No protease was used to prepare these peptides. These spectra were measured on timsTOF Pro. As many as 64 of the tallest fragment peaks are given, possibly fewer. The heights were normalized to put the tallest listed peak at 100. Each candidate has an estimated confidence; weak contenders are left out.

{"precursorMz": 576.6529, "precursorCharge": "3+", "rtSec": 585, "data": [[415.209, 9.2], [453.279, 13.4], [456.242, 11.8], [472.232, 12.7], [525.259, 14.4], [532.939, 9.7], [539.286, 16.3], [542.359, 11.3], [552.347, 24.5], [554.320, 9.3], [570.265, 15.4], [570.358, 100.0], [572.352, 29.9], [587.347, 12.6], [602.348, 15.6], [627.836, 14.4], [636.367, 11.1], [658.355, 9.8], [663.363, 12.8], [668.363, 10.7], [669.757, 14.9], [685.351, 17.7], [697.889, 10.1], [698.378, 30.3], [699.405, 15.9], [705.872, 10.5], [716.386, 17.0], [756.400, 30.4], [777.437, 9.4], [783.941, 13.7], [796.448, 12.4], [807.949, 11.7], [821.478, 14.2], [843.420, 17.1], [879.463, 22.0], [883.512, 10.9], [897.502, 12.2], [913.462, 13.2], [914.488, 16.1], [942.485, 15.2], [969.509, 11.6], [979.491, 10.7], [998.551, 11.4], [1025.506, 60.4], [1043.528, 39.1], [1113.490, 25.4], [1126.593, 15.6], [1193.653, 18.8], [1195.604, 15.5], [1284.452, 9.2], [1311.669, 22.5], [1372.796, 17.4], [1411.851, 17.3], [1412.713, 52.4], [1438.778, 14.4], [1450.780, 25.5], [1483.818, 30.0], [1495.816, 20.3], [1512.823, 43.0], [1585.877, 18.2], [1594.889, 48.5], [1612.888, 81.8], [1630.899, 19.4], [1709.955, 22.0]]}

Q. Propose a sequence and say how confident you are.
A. LQTKVPETTQKASVTP
How sure: 99%

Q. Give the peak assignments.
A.
453.279 b4-H2O
456.242 y5-H2O
552.347 b5-H2O
570.358 b5
602.348 y6
663.363 b12 2+
685.351 int PETTQK
697.889 b13-H2O 2+
698.378 b13-NH3 2+
796.448 b7
807.949 y15 2+
897.502 b8
914.488 y9-H2O
998.551 b9
1043.528 y10-H2O
1126.593 b10
1594.889 b15-H2O
1612.888 b15

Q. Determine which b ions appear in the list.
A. b5, b7, b8, b9, b10, b12 and b15.

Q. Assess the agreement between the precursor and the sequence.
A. The theoretical m/z is 576.6561, which gives an error of -5.6 ppm.